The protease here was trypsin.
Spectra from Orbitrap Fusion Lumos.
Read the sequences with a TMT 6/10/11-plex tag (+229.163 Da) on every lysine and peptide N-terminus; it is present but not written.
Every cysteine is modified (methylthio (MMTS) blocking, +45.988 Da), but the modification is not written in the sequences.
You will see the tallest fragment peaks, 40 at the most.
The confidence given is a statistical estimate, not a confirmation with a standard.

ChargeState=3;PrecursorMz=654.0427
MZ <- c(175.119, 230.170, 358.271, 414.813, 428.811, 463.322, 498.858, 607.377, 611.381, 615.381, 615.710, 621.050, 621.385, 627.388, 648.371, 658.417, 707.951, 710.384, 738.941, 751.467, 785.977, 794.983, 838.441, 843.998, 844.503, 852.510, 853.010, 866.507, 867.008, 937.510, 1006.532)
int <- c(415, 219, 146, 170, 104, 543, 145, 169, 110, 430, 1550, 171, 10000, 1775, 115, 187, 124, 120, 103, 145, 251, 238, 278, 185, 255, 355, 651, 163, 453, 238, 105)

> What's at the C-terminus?
It is arginine (R).

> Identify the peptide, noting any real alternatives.
RKLS(ph)VGAYVSSVR
ID confidence: very strong

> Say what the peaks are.
175.12,y1
230.17,tag ion
428.81,b3^2
463.32,b4-98^2
621.39,precursor-98^3
648.37,precursor-17^3
658.42,b8-98^2
707.95,b9-98^2
710.38,y6
738.94,y12-98^2
751.47,b10-98^2
794.98,b11-98^2
838.44,y8
937.51,y9
1006.53,y10-98

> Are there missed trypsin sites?
n = 2; after R1 and K2.

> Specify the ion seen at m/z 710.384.
What appears at m/z 710.384 is y6, namely the last 6 residues (YVSSVR), charge 1+.

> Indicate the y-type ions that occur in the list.
y1, y6, y8 and y9.